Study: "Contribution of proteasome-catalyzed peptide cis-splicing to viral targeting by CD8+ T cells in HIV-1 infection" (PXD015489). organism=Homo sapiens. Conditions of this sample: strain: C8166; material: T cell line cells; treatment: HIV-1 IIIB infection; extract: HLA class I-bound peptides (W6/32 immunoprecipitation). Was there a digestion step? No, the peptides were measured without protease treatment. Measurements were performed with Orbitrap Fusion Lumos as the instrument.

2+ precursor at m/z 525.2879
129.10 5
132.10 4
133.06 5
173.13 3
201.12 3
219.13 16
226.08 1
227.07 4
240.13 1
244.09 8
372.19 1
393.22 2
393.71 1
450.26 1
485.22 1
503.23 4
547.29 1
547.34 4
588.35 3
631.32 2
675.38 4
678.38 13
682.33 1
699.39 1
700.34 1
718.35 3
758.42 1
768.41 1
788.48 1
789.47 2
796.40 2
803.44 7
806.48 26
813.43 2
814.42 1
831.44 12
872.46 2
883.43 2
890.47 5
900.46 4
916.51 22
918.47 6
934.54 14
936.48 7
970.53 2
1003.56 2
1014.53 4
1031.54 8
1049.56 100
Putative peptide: DQKMKSISL
ID confidence: 99%
Mods: none
Molecular formula: C44H80N12O15S
Precursor mass error: +2.4 ppm
Share of listed intensity explained: 73%
Backbone bonds with an ion: 8 of 8
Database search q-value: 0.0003
Source protein: Small subunit processome component 20 homolog (UTP20, O75691)
Species: Homo sapiens
Peak identities:
132.10	y1
201.12	y2-H2O
219.13	y2
226.08	b2-H2O
227.07	b2-NH3
244.09	b2
372.19	b3
485.22	b4-H2O
503.23	b4
547.34	y5
631.32	b5
678.38	y6
718.35	b6
788.48	y7-H2O
803.44	a7
806.48	y7
813.43	b7-H2O
831.44	b7
890.47	a8
900.46	b8-H2O
918.47	b8
934.54	y8
1049.56	parent